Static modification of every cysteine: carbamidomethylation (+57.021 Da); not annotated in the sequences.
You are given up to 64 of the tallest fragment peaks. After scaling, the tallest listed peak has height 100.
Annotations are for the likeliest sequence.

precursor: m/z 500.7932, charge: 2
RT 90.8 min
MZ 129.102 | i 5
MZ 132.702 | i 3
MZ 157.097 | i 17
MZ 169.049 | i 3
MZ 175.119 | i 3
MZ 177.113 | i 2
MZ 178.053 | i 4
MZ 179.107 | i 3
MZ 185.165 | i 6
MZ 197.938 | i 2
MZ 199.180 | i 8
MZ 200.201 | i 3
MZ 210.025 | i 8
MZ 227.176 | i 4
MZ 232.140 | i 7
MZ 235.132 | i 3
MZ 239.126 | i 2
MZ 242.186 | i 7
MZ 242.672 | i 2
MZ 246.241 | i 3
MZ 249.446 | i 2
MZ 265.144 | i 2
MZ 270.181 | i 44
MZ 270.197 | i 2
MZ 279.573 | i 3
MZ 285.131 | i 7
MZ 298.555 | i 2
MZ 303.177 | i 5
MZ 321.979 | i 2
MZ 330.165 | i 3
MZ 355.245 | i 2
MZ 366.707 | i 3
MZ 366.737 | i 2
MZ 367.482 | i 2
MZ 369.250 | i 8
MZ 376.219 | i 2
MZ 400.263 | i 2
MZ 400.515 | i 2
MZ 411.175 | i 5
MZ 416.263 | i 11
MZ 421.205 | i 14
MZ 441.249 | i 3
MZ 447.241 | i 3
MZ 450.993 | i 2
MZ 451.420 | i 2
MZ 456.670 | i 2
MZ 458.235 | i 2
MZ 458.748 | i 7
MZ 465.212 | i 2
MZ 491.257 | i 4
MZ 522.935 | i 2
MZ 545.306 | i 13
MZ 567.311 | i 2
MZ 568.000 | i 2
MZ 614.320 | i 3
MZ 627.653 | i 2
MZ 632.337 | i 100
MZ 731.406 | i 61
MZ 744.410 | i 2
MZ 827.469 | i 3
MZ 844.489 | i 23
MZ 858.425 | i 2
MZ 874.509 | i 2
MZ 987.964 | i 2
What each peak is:
129.102: a1
157.097: b1
175.119: y1
232.140: y2
242.186: a2
270.181: b2
303.177: y3
330.165: int. SEL
369.250: b3
416.263: y4
545.306: y5
567.311: b5-H2O
614.320: y6-H2O
632.337: y6
731.406: y7
827.469: y8-NH3
844.489: y8
Best hit: (carb)-LLVSELAGR 85%
Chemical formula: C43H77N13O14
Calculated mass: 999.5713 Da
Explained intensity: 66%
Backbone bonds with an ion: 8 of 8
Measured neutral mass: 999.572 Da

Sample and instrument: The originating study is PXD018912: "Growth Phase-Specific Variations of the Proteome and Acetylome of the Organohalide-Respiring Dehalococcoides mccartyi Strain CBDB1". Source species: Dehalococcoides mccartyi CBDB1. The sample: strain: CBDB1; material: cells; medium: carbonate-buffered synthetic medium with acetate, hydrogen and 1,2,3-trichlorobenzene. Peptides were generated by digestion with trypsin.